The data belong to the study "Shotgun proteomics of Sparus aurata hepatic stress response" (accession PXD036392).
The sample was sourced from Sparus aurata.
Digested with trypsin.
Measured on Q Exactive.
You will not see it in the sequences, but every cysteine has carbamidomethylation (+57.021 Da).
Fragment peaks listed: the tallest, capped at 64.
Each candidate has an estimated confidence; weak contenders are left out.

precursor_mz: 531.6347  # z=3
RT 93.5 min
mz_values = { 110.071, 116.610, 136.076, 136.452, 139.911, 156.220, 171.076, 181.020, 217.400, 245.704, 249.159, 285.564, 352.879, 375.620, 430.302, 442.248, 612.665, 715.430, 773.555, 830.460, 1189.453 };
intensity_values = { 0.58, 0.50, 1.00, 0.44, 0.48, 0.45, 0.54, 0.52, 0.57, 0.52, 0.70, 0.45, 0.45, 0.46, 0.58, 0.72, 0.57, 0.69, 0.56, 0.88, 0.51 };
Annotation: 430.302 -> y4 | 715.430 -> y7 | 830.460 -> y8 | 136.076 -> immonium Y
First choice: KGSTIYIDDGLIGLK (prob. 60%)